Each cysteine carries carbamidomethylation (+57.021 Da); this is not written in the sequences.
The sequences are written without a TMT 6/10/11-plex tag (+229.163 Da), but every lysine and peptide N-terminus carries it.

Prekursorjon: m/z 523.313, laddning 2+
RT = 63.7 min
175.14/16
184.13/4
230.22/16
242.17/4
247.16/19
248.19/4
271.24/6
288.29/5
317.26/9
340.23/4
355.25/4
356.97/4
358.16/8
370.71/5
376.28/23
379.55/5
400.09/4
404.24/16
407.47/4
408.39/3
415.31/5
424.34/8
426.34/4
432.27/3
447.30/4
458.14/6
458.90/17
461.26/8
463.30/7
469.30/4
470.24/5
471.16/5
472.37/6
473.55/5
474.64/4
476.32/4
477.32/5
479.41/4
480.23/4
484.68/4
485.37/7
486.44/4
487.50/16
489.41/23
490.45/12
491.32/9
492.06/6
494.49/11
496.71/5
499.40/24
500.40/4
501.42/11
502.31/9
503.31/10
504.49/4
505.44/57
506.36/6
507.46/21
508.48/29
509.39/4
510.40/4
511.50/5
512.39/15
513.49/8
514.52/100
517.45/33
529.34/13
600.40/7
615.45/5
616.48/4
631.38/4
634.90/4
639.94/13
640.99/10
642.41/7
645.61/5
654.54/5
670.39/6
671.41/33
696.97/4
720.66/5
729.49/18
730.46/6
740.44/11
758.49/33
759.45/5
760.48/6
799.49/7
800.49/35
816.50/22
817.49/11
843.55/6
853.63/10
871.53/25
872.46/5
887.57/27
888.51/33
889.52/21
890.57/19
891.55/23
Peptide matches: {"SSLPGSLR": "almost certain"}
Mods: only the fixed ones; Molecular formula: C42[13C]4H81N12[15N]O14; Theoretical neutral mass: 1044.6130 Da; Protein: Uncharacterized protein C6orf132 homolog (Q91Z58); Order not fixed by the main ion series: none
Peak annotations:
  514.52 precursor-H2O++
  671.41 b(5)+
  517.45 b(3)+
  758.49 b(6)+
  871.53 b(7)+
  499.40 b(3)-H2O+
  376.28 a(2)+
  489.41 a(3)+
  729.49 y(7)+
  404.24 b(2)+
  175.14 y(1)+
  529.34 y(5)+
  740.44 b(6)-H2O+
  317.26 b(1)+
  642.41 y(6)+
  843.55 a(7)+
  271.24 y(2)-NH3+
  288.29 y(2)+
  759.45 b(6)+ isotope
  872.46 b(7)+ isotope
  500.40 b(3)-H2O+ isotope
  432.27 y(4)+

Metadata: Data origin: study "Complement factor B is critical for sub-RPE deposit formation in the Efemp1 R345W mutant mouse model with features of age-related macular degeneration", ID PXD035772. Sample source (organism): Mus musculus. Digestion of the proteins employed trypsin. Setup: Orbitrap Fusion Lumos, CID. MS2 resolution: low (0.5 m/z tolerance).